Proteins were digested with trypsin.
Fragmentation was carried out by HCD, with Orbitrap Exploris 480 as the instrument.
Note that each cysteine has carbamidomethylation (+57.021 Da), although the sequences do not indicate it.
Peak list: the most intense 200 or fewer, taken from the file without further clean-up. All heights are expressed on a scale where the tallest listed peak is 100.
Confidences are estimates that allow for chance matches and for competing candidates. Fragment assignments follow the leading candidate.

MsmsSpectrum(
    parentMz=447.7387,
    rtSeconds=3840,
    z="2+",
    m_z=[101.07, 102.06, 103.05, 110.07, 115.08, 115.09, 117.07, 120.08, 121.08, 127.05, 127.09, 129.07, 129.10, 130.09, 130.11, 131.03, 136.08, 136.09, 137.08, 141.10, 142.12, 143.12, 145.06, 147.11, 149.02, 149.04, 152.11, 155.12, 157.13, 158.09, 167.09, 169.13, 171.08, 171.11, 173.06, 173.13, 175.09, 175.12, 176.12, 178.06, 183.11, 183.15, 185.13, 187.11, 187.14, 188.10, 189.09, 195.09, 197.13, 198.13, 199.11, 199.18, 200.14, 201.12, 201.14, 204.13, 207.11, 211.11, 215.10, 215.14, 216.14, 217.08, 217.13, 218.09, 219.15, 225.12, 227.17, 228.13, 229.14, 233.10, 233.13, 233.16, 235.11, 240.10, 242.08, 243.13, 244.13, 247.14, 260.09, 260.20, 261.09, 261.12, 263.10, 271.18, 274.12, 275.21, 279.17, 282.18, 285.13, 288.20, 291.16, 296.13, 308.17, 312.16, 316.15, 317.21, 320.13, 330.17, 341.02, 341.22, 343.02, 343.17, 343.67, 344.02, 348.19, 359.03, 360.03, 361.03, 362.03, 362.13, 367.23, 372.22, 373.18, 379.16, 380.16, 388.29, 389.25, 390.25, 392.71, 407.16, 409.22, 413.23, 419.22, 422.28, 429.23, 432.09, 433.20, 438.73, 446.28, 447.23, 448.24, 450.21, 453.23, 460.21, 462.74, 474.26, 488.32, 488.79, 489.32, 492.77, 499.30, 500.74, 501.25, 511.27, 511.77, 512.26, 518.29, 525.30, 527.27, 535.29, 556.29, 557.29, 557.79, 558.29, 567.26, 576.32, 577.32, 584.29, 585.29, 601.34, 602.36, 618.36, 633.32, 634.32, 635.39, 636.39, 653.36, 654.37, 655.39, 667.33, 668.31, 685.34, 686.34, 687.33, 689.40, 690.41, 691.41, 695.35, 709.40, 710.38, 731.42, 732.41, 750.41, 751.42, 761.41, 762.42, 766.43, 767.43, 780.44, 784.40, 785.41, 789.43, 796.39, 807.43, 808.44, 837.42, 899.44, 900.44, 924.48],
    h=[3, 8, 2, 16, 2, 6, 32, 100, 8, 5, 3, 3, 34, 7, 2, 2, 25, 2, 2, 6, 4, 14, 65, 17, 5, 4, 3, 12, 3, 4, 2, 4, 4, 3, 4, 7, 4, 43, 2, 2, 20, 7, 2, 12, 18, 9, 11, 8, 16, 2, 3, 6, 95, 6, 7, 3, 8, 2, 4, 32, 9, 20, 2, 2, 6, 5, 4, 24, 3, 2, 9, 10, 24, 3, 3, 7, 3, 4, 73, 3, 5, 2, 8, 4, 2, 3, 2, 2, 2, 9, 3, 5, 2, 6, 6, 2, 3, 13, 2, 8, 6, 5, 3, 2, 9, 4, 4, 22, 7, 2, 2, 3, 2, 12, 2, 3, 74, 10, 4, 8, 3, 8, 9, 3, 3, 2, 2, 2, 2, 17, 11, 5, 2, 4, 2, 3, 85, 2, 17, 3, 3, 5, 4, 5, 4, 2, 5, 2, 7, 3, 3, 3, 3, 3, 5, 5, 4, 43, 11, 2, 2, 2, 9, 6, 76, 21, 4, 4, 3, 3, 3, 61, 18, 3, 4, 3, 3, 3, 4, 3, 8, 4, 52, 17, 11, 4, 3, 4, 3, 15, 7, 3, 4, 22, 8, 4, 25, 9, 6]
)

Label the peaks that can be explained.
175.12 y1 | 288.20 y2 | 389.25 y3 | 488.32 y4 | 635.39 y5 | 750.41 y6 | 807.43 y7 | 145.06 b2 | 260.09 b3 | 407.16 b4 | 158.09 y1-NH3 | 271.18 y2-NH3 | 372.22 y3-NH3 | 618.36 y5-NH3 | 732.41 y6-H2O | 127.05 b2-H2O | 242.08 b3-H2O | 117.07 a2 | 379.16 a4 | 438.73 p-H2O++ | 173.06 internal GD | 173.13 internal VT-CO | 183.11 internal VT-H2O | 187.14 internal TL-CO | 197.13 internal TL-H2O | 201.12 internal VT | 215.14 internal TL | 219.15 internal FV-CO | 235.11 internal DF-CO | 247.14 internal FV | 263.10 internal DF | 320.13 internal GDF | 348.19 internal FVT | 120.08 F immonium | 121.08 F immonium isotope | 176.12 y1 isotope | 198.13 internal TL-H2O isotope | 216.14 internal TL isotope | 261.09 b3 isotope | 380.16 a4 isotope | 390.25 y3 isotope | 489.32 y4 isotope | 636.39 y5 isotope | 751.42 y6 isotope | 808.44 y7 isotope

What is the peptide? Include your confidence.
SGDFVTLR [near certain]
Probably co-isolated: NLLTDVTGNTHR (3+), giving 228.13 b2 | 341.22 b3 | 413.23 y3 | 527.27 y4 | 557.29 b5 | 584.29 y5 | 685.34 y6 | 784.40 y7 | 899.44 y8